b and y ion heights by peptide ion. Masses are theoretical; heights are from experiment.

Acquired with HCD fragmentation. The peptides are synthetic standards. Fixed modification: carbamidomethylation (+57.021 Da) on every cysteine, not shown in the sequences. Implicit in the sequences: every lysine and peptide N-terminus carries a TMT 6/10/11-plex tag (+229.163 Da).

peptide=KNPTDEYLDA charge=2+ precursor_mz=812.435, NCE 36
507.803=100 = b5²⁺
572.324=89 = b6²⁺
653.856=49 = b7²⁺
767.911=27 = b9²⁺
710.398=12 = b8²⁺
701.471=8 = b2
587.428=7 = b1
1014.598=6 = b5
1143.641=5 = b6
205.082=4 = y2
1306.704=2 = b7
318.166=1 = y3

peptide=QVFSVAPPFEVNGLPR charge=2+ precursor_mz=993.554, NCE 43
358.229=100 = b1
457.297=40 = b2
691.398=30 = b4
604.366=26 = b3
272.172=19 = y2
861.503=15 = b6
655.389=12 = y6
790.466=12 = b5
175.119=11 = y1
1125.605=11 = y10
442.277=8 = y4
556.320=4 = y5
1028.552=4 = y9
1196.642=4 = y11
784.431=3 = y7
1295.711=2 = y12
1382.743=2 = y13
1529.811=1 = y14

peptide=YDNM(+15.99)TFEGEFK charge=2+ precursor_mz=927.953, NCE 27
508.260=100 = b2
523.344=60 = y2
709.408=60 = y4
376.276=40 = y1
393.234=40 = b1
985.519=40 = y6
622.303=20 = b3
838.451=20 = y5

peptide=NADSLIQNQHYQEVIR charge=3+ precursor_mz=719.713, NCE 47
530.277=100 = b3
617.309=89 = b4
730.393=42 = b5
175.119=34 = y1
344.213=24 = b1
415.250=17 = b2
387.271=16 = y3
807.436=15 = y6
644.373=9 = y5
843.477=9 = b6
288.203=7 = y2
516.314=6 = y4
944.495=6 = y7
971.536=2 = b7
1072.553=2 = y8
1085.579=1 = b8
1186.596=1 = y9

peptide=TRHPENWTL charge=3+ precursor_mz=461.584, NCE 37
482.762=100 = b6²⁺
425.740=29 = b5²⁺
132.102=26 = y1
575.801=12 = b7²⁺
487.319=10 = b2
312.693=9 = b3²⁺
233.150=8 = y2
964.516=7 = b6
624.378=5 = b3
244.163=2 = b2²⁺
361.219=2 = b4²⁺
626.325=2 = b8²⁺
850.473=2 = b5
331.218=1 = b1